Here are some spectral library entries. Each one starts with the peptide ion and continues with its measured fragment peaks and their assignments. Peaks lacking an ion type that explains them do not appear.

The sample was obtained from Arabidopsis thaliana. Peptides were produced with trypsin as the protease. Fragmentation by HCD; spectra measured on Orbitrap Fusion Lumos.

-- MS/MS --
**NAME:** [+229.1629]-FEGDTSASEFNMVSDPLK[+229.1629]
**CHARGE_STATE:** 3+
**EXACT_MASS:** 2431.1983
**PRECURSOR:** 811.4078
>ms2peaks
120.081 21 "imm F"
230.170 46 "tag ion"
376.277 48 "y1"
489.361 9 "y2"
586.414 100 "y3"
678.334 9 "b4"
701.441 9 "y4"
779.377 12 "b5"
788.473 42 "y5"
848.406 14 "b6-18"
866.411 14 "b6"
887.542 12 "y6"
937.448 21 "b7"
1006.478 17 "b8-18"
1024.479 12 "b8"
1153.524 29 "b9"
1300.595 7 "b10"
Assignment confidence: firm

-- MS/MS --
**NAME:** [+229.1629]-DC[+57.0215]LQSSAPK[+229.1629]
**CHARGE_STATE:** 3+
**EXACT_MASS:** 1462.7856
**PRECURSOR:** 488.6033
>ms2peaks
230.170 32 "tag ion"
237.168 29 "y2^2"
345.198 5 "b1"
376.277 33 "y1"
473.330 100 "y2"
477.234 7 "a2"
505.229 66 "b2"
544.368 6 "y3"
590.319 15 "a3"
618.314 40 "b3"
631.399 7 "y4"
718.431 11 "y5"
746.373 15 "b4"
815.395 7 "b5-18"
833.403 5 "b5"
902.425 10 "b6-18"
920.438 4 "b6"
Assignment confidence: firm